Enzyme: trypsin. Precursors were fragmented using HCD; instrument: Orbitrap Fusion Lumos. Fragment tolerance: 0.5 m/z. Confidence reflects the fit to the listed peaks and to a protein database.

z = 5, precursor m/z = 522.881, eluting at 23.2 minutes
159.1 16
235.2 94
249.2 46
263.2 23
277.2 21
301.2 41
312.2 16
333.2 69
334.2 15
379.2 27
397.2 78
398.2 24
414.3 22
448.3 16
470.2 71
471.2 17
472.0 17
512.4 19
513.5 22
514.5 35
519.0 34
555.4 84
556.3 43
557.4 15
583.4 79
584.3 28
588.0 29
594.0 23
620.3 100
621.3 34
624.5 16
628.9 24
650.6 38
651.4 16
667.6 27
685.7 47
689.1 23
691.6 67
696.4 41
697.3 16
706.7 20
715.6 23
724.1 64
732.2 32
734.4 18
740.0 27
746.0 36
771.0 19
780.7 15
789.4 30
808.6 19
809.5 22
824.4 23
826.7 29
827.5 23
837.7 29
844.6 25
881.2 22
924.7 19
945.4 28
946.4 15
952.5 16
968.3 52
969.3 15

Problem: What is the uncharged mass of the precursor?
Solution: 2609.369 Da, found by subtracting 1.00728 from the m/z and multiplying the difference by 5.

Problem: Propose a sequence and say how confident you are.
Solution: VYIYHSSSGGLLRQPQQIIHGEK
Certainty: confident, 99%
Not ruled out: none close

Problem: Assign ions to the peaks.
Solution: a(2) at 235.2, b(2) at 263.2, y(3) at 333.2, y(4) at 470.2, y(4) isotope at 471.2, y(5) at 583.4, y(5) isotope at 584.3, y(16)+++ at 588.0, y(11)++ at 667.6, y(19)+++ at 691.6, y(6) at 696.4, y(6) isotope at 697.3, y(12)++ at 724.1, y(20)+++ at 746.0, y(13)++ at 780.7, y(7) at 824.4, y(15)++ at 837.7, y(16)++ at 881.2, y(17)++ at 924.7, y(8) at 952.5, y(18)++ at 968.3

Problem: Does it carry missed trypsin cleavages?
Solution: 1: after R13.

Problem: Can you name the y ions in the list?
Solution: y3, y4, y5, y6, y7, y8, y11, y12, y13, y15, y16, y17, y18, y19 and y20.

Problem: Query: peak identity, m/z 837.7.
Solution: What appears at m/z 837.7 is y(15)++, namely the last 15 residues (GGLLRQPQQIIHGEK), charge 2+.

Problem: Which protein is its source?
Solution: Integrin alpha-3 (Itga3, Q62470), residues 400 to 422.